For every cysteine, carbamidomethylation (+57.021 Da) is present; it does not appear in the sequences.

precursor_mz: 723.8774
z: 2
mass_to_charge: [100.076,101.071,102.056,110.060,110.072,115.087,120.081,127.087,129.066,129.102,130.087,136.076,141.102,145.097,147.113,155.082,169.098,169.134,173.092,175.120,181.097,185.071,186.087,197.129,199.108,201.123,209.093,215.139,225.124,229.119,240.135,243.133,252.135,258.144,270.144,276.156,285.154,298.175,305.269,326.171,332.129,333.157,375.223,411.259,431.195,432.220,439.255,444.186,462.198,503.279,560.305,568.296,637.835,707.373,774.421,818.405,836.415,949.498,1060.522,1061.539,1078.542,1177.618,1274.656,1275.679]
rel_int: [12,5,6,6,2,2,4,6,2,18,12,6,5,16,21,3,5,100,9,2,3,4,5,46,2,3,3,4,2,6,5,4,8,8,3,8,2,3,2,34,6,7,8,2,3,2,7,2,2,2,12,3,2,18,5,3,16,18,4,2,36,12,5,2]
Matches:
* ATPVELEFGQVEK (secure)
Modifications: none
Precursor mass error: +0.0 ppm
Bonds covered: 11 of 12
Protein match: Transcription termination/antitermination protein NusG (nusG, Q0K601)
Position in protein: 180-192
Residues the ladder does not order: A1-T2
What each peak is:
  101.071 Imm-Q
  102.056 Imm-E
  120.081 Imm-F
  129.102 y1-H2O+
  130.087 y1-NH3+
  145.097 a2+
  147.113 y1+
  155.082 b2-H2O+
  173.092 b2+
  252.135 b3-H2O+
  258.144 y2-H2O+
  270.144 b3+
  276.156 y2+
  285.154 int GQV
  298.175 int TPV
  326.171 int PVE
  333.157 int FGQ
  375.223 y3+
  439.255 int PVEL
  462.198 int EFGQ
  503.279 y4+
  560.305 y5+
  568.296 int PVELE
  637.835 y11++
  707.373 y6+
  818.405 y7-H2O+
  836.415 y7+
  949.498 y8+
  1060.522 y9-H2O+
  1078.542 y9+
  1177.618 y10+
  1274.656 y11+

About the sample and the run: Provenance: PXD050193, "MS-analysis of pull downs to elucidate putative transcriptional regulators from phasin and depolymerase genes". Taxon: Cupriavidus necator H16. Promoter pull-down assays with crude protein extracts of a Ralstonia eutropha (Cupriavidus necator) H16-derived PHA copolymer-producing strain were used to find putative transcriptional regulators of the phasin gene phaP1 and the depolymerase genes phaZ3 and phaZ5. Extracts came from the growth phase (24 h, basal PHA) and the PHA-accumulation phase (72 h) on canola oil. Digestion: trypsin. Data were collected on Q Exactive HF. Where isotope peaks gave a fragment's charge, it was converted to its singly charged m/z.